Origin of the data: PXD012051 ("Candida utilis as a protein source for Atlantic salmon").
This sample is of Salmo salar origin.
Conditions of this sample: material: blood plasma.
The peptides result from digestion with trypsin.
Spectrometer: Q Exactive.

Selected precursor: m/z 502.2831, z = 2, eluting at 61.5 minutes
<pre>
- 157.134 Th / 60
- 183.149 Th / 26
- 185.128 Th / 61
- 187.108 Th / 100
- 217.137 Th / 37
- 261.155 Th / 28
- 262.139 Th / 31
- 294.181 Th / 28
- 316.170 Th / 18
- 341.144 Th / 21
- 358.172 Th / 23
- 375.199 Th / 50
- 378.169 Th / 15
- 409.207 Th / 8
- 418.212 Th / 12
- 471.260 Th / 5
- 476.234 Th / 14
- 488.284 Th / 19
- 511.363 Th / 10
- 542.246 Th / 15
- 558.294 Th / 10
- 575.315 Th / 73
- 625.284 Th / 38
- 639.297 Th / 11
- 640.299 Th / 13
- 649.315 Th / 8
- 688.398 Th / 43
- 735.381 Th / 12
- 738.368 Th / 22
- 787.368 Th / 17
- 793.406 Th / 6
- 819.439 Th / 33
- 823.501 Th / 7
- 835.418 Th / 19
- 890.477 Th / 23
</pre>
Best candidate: LAMLSINNK
Match confidence: 99%
Mods: none
Molecular formula: C43H78N12O13S
Calculated mass: 1002.5532 Da
Mass error: -1.5 ppm
Backbone bonds with an ion: 7 of 8
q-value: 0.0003
Protein match: Alpha-2-HS-glycoprotein 1 (ahsg1, A0A1S3KKE9)
Position in protein: 47-55
Order not fixed by the main ion series: N8-K9
Annotated peaks:
575.315 y5
185.128 b2
157.134 a2
375.199 y3
688.398 y6
819.439 y7
261.155 y2
358.172 y3-NH3
890.477 y8
488.284 y4
316.170 b3
471.260 y4-NH3